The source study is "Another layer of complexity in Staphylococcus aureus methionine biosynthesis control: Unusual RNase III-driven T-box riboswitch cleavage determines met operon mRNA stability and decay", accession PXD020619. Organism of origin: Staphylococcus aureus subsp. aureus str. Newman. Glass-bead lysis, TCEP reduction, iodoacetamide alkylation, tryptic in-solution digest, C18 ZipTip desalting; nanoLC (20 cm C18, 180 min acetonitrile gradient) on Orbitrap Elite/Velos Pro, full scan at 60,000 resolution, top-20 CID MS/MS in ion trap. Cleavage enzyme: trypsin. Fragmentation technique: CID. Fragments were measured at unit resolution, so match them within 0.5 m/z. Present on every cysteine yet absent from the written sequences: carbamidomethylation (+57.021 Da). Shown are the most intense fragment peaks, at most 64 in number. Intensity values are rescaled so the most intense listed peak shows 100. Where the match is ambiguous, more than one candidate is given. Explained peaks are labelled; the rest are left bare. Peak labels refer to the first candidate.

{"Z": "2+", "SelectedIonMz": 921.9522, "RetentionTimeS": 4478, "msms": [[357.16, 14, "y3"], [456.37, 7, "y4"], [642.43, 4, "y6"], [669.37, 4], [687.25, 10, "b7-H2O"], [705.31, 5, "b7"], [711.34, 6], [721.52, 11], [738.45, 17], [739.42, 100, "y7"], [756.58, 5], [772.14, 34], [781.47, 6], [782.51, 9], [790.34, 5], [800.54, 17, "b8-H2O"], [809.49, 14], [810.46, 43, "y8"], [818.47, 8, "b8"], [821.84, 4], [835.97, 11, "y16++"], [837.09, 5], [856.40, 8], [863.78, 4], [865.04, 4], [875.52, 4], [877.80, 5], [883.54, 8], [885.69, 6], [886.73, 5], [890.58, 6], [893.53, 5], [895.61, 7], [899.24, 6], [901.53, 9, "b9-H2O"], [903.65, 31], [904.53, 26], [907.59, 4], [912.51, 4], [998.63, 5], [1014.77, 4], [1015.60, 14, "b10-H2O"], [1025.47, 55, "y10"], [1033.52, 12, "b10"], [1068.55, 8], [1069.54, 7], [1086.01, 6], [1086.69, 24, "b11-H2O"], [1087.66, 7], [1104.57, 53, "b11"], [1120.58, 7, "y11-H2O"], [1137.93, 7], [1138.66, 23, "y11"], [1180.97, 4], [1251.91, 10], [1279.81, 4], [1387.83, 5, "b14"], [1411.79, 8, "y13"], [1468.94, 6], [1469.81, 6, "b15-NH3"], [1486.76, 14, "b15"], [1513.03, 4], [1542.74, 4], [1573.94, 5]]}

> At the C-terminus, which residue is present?
K = lysine.

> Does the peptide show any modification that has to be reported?
Yes. To be listed: a heavy SILAC label on K18.

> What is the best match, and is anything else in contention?
TASATCLLTNAPGEVSDK(+8.01), 99%